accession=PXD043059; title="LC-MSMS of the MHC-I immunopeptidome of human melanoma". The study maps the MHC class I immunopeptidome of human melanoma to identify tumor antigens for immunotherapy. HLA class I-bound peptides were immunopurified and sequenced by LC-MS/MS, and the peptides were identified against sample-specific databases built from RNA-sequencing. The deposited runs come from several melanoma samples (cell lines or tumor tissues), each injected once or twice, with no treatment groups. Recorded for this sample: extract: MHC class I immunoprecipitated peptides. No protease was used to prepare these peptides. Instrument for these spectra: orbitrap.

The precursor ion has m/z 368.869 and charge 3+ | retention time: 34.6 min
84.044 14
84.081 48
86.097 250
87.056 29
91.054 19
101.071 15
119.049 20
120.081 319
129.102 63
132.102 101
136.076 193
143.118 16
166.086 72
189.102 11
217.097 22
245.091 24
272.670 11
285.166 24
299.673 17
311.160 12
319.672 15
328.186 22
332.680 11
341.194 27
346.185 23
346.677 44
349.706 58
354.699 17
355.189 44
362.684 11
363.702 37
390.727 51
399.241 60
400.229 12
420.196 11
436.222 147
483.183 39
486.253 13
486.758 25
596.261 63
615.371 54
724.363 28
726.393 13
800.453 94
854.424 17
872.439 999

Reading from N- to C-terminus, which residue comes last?
F = phenylalanine.

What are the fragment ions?
84.044: Imm-Q-NH3
84.081: Imm-K-NH3
87.056: Imm-N
101.071: Imm-Q
120.081: Imm-F
166.086: y1
285.166: b2
319.672: b5-NH3(2+)
328.186: b5(2+)
354.699: b6-H2O(2+)
355.189: b6-NH3(2+)
363.702: b6(2+)
726.393: b6

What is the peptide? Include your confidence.
#1 RQKNQAVNF	0.95